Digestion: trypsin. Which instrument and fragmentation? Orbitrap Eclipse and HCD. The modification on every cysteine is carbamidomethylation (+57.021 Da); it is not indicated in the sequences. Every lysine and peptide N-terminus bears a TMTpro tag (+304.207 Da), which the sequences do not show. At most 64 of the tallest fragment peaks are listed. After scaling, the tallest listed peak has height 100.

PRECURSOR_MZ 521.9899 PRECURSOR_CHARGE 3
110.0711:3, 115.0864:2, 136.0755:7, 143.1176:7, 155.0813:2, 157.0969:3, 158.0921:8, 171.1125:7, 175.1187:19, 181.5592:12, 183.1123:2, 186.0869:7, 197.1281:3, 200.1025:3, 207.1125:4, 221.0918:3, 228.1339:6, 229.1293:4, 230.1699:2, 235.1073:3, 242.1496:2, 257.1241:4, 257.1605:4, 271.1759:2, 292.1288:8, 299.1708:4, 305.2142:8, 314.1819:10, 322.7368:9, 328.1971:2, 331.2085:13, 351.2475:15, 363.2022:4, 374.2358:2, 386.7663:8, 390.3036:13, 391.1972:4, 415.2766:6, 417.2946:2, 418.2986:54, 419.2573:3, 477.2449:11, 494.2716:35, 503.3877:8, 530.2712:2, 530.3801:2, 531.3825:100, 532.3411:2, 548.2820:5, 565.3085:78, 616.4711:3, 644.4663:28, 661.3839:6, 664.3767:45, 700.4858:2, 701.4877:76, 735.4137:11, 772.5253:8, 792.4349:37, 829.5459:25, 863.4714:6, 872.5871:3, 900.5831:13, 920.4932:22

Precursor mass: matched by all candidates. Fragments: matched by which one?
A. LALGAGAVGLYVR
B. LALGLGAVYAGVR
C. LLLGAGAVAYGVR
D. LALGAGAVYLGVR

C fits best. Count the b and y ions that match: 2 for A, 10 for B, 16 for C and 3 for D.

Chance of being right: 99%
Peak identities:
imm Y 136.0755
int. LG-28 143.1176
int. GV 157.0969
y1-17 158.0921
int. LG 171.1125
y1 175.1187
int. GAG 186.0869
int. AGA 200.1025
int. AY-28 207.1125
int. YG 221.0918
int. GAV 228.1339
int. AY 235.1073
int. LGA 242.1496
int. GAGA 257.1241
y2-17 257.1605
int. AYG 292.1288
int. LGAG 299.1708
intact tag 305.2142
y3-17 314.1819
y3 331.2085
a1 390.3036
int. VAYG 391.1972
b1 418.2986
y4-17 477.2449
y4 494.2716
a2 503.3877
b2 531.3825
y5-17 548.2820
y5 565.3085
a3 616.4711
b3 644.4663
y6 664.3767
b4 701.4877
y7 735.4137
b5 772.5253
y8 792.4349
b6 829.5459
y9 863.4714
a7 872.5871
b7 900.5831
y10 920.4932